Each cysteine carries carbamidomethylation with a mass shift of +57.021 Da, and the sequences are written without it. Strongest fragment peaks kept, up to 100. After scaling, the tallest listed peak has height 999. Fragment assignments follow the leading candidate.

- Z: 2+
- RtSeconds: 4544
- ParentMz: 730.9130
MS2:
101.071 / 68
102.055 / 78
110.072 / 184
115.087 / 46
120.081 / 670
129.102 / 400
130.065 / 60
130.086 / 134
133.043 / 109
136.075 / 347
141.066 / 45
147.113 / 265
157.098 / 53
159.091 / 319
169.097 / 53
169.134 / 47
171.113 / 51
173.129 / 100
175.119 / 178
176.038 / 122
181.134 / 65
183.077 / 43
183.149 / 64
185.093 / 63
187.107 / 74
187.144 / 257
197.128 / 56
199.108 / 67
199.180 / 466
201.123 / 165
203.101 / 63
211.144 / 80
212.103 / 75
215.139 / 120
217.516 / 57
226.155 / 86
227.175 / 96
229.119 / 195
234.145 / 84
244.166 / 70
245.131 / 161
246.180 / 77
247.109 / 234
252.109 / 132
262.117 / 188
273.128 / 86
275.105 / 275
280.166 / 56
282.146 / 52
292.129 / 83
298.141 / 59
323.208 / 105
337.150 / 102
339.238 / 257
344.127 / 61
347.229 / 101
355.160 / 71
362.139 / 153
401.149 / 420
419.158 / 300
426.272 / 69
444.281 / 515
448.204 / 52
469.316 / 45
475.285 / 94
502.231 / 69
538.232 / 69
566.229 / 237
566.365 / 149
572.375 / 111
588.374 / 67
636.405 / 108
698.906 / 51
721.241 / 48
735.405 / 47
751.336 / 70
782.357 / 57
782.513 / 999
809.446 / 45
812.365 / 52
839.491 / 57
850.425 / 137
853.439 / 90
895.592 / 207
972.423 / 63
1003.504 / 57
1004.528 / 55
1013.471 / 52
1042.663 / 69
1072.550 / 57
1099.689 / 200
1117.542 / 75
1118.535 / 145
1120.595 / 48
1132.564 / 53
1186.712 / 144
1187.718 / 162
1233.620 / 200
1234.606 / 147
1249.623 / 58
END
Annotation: 147.113 -> y1, 246.180 -> y2, 347.229 -> y3, 444.281 -> y4, 572.375 -> y5, 782.513 -> y7, 895.592 -> y8, 1042.663 -> y9, 1099.689 -> y10, 1186.712 -> y11, 176.038 -> b1, 275.105 -> b2, 362.139 -> b3, 419.158 -> b4, 566.229 -> b5, 129.102 -> y1-H2O, 130.086 -> y1-NH3, 426.272 -> y4-H2O, 298.141 -> b3-CH4SO, 344.127 -> b3-H2O, 355.160 -> b4-CH4SO, 401.149 -> b4-H2O, 502.231 -> b5-CH4SO, 247.109 -> a2, 538.232 -> a5, 292.129 -> SGF internal, 339.238 -> PLK internal, 636.405 -> PLKPTV internal, 120.081 -> imm F, 1187.718 -> y11 13C
Sequence: (fo)-M(ox)VSGFIPLKPTVK
Chance of being right: 0.90
Chemical formula: C68H113N15O18S
Monoisotopic mass: 1459.8109 Da
Explained intensity: 49%
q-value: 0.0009
Observed mass: 1459.811 Da
Order not fixed by the main ion series: P7-L8

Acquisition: The material is from Homo sapiens. Recorded for this sample: material: wound fluid; clinical group: fingertip amputation wound; treatment: silicone finger cap. Proteolysis: trypsin. Which instrument? Q Exactive HF.